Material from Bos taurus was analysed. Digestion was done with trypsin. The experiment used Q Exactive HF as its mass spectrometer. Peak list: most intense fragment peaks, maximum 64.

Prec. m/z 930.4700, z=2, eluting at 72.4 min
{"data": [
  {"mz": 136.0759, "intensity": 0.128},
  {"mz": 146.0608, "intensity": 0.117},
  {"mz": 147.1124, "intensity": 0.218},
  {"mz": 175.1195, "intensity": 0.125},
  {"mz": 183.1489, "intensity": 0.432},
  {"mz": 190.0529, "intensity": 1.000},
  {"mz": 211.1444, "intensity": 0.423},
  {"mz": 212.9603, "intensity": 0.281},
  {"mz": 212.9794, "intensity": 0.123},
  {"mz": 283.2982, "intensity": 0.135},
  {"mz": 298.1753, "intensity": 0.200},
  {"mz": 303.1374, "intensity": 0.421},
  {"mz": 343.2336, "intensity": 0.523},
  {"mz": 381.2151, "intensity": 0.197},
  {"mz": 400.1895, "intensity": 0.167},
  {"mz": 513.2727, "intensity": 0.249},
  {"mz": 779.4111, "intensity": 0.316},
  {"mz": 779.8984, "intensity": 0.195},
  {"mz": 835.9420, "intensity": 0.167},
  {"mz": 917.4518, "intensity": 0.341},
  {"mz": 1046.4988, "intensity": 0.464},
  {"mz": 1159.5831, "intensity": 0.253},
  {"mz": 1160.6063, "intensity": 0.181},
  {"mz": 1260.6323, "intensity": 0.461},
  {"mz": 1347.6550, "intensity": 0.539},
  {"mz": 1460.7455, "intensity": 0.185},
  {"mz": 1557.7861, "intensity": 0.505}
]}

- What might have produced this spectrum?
  [+42.0106]-M[+15.9949]LPLSTIESQETEPVK 99%

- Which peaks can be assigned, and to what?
  147.1124 [y1], 183.1489 [int LP-CO], 190.0529 [b1], 211.1444 [int LP], 298.1753 [int PLS], 303.1374 [b2], 343.2336 [y3], 400.1895 [b3], 513.2727 [b4], 835.9420 [y15(2+)], 917.4518 [y8], 1046.4988 [y9], 1159.5831 [y10], 1260.6323 [y11], 1347.6550 [y12], 1460.7455 [y13], 1557.7861 [y14]

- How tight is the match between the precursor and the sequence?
  Theory gives m/z 930.4690; the error is then +1.1 ppm.